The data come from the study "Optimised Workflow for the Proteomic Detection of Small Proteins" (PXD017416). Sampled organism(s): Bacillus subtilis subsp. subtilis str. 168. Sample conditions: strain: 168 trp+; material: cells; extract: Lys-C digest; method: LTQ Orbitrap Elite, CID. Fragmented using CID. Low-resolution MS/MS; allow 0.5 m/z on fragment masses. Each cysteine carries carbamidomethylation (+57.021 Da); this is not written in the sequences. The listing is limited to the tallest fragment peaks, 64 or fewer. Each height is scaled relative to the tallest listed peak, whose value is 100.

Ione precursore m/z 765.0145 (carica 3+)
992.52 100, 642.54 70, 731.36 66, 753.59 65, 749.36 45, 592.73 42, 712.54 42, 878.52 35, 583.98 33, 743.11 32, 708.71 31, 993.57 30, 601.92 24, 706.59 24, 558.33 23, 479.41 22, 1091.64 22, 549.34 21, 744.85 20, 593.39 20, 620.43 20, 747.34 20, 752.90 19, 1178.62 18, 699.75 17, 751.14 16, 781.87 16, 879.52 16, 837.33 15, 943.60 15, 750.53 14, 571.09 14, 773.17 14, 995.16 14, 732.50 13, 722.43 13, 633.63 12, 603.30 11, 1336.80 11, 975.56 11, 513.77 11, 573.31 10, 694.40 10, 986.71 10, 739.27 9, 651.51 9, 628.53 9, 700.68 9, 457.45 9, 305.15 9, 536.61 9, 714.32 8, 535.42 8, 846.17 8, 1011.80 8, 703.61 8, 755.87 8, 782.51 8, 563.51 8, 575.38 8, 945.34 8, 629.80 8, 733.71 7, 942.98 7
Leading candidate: (carb)-DLHGHQPEGTSVNEESEVSAK 0.70 or another sequence or form 0.30
Interpreted peaks: 305.15 y3, 479.41 b8^2, 549.34 b10-18^2, 558.33 b10^2, 575.38 a5, 592.73 b11-18^2, 601.92 b11^2, 603.30 b5, 620.43 y6, 642.54 b12-18^2, 651.51 b12^2, 708.71 b13^2, 712.54 y20^3, 714.32 b6-17, 731.36 b6, 732.50 b6 iso1, 749.36 y7, 750.53 y7 iso1, 773.17 b14^2 or y15-18^2, 781.87 y15^2, 846.17 y16^2, 878.52 y8, 879.52 y8 iso1, 942.98 y18^2, 945.34 b17^2, 975.56 y9-17, 992.52 y9, 993.57 y9 iso1, 995.16 b18^2, 1011.80 y19^2, 1091.64 y10, 1178.62 y11, 1336.80 y13